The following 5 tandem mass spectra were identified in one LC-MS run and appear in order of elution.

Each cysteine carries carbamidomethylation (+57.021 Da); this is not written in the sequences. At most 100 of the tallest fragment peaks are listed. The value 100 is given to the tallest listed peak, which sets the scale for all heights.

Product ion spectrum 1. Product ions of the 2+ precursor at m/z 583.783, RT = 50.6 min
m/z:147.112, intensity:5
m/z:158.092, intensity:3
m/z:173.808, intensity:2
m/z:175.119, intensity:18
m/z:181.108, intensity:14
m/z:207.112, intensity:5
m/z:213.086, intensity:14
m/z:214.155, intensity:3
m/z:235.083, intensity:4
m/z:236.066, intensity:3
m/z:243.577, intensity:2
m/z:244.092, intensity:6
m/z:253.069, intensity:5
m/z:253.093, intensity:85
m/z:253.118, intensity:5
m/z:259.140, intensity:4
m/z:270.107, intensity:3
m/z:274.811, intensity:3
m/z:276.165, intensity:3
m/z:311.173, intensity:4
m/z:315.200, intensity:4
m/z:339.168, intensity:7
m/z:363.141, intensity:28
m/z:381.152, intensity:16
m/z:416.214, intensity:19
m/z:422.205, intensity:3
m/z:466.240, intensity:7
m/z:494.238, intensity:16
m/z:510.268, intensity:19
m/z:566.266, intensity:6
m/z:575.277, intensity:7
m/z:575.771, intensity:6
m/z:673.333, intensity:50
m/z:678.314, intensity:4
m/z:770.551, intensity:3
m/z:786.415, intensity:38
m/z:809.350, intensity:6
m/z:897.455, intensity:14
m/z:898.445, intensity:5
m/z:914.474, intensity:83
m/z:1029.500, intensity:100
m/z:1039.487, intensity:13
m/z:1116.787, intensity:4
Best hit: HDQIYAYTR
Est. probability: 99%
Molecular formula: C52H75N15O16
Organism: Bdellovibrio bacteriovorus
Observed mass: 1165.551 Da
Order not shown by the fragments: A6-Y7
Peak annotations: y(1) at 175.119, y(2) at 276.165, y(4) at 510.268, y(5) at 673.333, y(6) at 786.415, y(7) at 914.474, y(8) at 1029.500, b(2) at 253.093, b(3) at 381.152, b(4) at 494.238, y(1)-NH3 at 158.092, y(2)-NH3 at 259.140, y(3)-NH3 at 422.205, y(7)-NH3 at 897.455, b(2)-H2O at 235.083, b(3)-H2O at 363.141, a(4) at 466.240, int(DQ) at 244.092

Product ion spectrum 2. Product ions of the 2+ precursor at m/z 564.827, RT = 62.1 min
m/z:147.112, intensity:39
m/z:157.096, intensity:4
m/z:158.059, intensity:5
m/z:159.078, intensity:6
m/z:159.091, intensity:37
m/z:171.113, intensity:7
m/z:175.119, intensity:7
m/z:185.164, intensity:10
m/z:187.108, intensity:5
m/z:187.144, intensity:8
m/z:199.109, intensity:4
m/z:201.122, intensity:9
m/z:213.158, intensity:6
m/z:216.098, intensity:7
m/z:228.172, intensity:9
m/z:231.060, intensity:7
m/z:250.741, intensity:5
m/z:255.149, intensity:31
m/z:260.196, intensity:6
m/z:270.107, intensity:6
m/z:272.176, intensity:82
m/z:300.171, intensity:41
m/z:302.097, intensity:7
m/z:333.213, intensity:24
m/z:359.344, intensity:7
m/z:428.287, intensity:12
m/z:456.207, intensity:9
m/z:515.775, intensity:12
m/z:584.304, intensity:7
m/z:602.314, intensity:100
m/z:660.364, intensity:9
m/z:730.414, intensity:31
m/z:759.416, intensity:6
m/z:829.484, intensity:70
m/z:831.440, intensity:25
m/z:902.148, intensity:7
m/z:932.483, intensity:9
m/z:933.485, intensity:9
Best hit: WLVKPGDSVK
Est. probability: 95%
Molecular formula: C53H85N13O14
Observed mass: 1127.639 Da
Order not shown by the fragments: W1-L2, P5-D7, S8-V9
Peak annotations: y(1) at 147.112, y(3) at 333.213, y(6) at 602.314, y(7) at 730.414, y(8) at 829.484, b(2) at 300.171, y(2)-H2O at 228.172, y(6)-H2O at 584.304, a(2) at 272.176, int(LV-CO) at 185.164, int(SV) at 187.108, int(LV) at 213.158, int(PGD) at 270.107, int(PGDSV) at 456.207, Imm-W at 159.091

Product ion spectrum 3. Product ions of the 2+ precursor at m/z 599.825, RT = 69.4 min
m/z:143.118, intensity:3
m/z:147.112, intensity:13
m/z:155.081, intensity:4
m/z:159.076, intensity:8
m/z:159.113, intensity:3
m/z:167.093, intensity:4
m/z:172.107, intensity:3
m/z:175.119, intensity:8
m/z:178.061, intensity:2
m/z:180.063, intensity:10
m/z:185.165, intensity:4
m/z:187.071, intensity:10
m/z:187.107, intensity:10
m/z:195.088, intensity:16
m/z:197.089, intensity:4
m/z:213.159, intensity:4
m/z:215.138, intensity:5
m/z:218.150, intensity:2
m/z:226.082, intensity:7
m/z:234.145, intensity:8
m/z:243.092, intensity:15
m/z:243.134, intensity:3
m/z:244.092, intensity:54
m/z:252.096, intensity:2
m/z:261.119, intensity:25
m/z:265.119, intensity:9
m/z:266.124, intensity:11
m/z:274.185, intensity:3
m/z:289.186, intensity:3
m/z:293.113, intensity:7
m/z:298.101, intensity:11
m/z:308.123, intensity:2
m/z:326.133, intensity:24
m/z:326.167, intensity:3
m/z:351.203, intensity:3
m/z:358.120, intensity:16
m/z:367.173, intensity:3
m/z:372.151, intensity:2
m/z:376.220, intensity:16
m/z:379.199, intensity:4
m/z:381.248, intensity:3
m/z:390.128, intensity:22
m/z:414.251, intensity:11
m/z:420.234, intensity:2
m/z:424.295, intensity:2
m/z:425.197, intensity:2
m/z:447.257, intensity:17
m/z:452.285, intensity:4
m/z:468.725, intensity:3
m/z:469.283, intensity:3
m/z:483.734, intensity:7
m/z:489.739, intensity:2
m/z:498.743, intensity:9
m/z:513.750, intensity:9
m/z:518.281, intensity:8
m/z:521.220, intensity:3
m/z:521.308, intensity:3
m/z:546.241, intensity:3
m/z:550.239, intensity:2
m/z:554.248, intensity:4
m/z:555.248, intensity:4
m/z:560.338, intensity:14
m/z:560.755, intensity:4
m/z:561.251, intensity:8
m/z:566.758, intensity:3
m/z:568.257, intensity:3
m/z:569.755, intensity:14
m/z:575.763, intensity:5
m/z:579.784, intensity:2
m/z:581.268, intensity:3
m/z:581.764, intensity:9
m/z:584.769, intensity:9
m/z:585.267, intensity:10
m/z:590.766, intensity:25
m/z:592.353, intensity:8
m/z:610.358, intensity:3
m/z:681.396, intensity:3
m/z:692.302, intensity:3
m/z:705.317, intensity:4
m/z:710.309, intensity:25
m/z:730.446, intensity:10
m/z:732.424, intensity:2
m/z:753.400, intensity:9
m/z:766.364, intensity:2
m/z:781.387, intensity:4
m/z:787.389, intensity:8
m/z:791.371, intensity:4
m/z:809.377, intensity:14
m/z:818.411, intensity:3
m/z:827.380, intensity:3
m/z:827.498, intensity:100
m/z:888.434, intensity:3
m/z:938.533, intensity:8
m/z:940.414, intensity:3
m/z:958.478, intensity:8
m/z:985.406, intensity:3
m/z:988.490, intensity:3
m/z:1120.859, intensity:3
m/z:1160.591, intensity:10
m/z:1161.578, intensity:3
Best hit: GADQPGLLASAAK
Est. probability: 99%
Molecular formula: C51H87N15O18
Organism: Bdellovibrio bacteriovorus
Observed mass: 1197.635 Da
Order not shown by the fragments: G1-D3, G6-L7
Peak annotations: y(1) at 147.112, y(2) at 218.150, y(3) at 289.186, y(4) at 376.220, y(5) at 447.257, y(6) at 560.338, y(8) at 730.446, y(9) at 827.498, y(9)^2 at 414.251, b(3) at 244.092, b(4) at 372.151, y(10)-NH3 at 938.533, y(10)-H2O^2 at 469.283, b(3)-H2O at 226.082, int(PGLL) at 381.248, int(PGLLA) at 452.285

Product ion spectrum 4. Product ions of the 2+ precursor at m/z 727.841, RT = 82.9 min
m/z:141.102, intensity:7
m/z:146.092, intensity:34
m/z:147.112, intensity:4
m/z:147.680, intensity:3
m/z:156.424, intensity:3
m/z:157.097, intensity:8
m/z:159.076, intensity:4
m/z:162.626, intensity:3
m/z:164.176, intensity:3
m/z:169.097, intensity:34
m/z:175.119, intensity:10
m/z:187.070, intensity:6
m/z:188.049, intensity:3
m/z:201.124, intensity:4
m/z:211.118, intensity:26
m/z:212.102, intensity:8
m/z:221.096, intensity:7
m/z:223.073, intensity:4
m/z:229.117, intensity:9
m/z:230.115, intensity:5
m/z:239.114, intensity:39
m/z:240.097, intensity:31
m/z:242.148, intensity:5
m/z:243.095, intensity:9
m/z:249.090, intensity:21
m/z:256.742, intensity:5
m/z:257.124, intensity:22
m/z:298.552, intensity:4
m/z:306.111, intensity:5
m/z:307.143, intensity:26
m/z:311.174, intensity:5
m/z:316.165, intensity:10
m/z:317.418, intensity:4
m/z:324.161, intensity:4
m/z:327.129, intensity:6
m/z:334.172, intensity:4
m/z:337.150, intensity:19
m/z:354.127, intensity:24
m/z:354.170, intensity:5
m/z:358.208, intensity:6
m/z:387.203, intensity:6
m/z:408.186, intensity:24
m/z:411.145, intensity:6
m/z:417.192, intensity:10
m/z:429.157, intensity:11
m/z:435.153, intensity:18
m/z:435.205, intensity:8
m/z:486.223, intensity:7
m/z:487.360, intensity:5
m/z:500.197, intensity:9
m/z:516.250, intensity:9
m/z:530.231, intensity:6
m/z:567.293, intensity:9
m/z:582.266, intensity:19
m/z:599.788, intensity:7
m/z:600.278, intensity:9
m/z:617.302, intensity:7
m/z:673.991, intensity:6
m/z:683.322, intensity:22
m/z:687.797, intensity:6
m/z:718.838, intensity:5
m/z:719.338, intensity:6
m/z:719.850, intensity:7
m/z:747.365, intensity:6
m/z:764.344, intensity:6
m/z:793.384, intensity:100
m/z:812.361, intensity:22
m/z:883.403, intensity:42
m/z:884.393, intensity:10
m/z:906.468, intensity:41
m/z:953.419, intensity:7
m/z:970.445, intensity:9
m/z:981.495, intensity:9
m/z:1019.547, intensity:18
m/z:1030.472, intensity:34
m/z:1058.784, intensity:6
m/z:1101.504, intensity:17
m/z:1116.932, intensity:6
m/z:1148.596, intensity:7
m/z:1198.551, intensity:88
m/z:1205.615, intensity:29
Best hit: QQPAFAETFQCK
Est. probability: 99%
Molecular formula: C64H95N17O20S
Organism: Bdellovibrio bacteriovorus
Observed mass: 1453.667 Da
Order not shown by the fragments: none
Peak annotations: y(1) at 147.112, y(2) at 307.143, y(3) at 435.205, y(4) at 582.266, y(5) at 683.322, y(6) at 812.361, y(7) at 883.403, y(8) at 1030.472, y(9) at 1101.504, y(10) at 1198.551, y(10)^2 at 599.788, b(2) at 257.124, y(3)-H2O at 417.192, b(2)-H2O at 239.114, b(2)-NH3 at 240.097, b(3)-NH3 at 337.150, b(4)-NH3 at 408.186, precursor-H2O^2 at 718.838, precursor-NH3^2 at 719.338, int(PAF) at 316.165, int(PAFA) at 387.203

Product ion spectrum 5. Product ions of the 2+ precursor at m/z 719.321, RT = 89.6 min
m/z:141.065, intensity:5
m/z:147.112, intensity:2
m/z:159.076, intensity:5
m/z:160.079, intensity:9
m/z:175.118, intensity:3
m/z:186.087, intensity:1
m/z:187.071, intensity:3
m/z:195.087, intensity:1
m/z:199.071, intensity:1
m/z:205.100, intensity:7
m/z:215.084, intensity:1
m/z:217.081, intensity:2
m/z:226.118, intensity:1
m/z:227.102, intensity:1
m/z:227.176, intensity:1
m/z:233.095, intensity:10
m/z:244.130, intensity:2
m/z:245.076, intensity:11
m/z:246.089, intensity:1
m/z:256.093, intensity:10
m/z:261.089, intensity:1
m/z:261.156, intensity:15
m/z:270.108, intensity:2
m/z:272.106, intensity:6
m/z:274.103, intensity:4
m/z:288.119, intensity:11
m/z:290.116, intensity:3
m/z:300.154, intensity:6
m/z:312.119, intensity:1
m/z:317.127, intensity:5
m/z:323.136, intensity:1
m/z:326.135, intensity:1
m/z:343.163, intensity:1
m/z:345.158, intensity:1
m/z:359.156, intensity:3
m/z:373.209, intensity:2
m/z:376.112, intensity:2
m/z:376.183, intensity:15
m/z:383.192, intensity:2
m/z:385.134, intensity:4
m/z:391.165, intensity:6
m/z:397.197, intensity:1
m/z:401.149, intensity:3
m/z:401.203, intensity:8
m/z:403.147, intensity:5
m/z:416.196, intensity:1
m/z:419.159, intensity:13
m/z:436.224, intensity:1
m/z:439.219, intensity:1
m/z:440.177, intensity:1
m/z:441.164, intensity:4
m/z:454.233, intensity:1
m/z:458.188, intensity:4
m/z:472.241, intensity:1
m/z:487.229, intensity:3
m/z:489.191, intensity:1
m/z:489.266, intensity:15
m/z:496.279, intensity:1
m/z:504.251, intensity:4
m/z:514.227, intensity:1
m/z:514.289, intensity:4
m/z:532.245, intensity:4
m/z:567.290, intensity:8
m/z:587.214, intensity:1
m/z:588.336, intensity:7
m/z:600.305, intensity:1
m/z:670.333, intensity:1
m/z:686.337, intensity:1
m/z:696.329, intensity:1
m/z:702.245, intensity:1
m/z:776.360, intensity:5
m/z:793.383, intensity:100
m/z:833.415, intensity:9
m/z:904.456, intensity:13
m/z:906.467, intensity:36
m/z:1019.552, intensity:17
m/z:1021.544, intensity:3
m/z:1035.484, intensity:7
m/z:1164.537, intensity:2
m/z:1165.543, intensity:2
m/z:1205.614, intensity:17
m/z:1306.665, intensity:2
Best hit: GTDEMANMVIDNK
Est. probability: 99%
Molecular formula: C57H96N16O23S2
Organism: Bdellovibrio bacteriovorus
Observed mass: 1436.627 Da
Order not shown by the fragments: G1-T2, N7-M8
Peak annotations: y(1) at 147.112, y(2) at 261.156, y(3) at 376.183, y(4) at 489.266, y(5) at 588.336, y(7) at 833.415, y(8) at 904.456, y(10) at 1164.537, b(2) at 159.076, b(3) at 274.103, b(4) at 403.147, y(2)-NH3 at 244.130, y(3)-NH3 at 359.156, y(4)-NH3 at 472.241, b(2)-H2O at 141.065, b(3)-H2O at 256.093, b(4)-H2O at 385.134, b(6)-H2O at 587.214, b(7)-NH3 at 702.245, int(MAN) at 317.127, int(IDN) at 343.163, int(NMV) at 345.158, int(ANMV) at 416.196, y(10) isotope at 1165.543

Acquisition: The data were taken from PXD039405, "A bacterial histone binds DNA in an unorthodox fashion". Conditions of this sample: organism: Bdellovibrio bacteriovorus; material: cells; extract: whole cell extract; method: Q Exactive, HCD, 120 min gradient. The proteins had been digested by trypsin. Precursor fragmentation: HCD.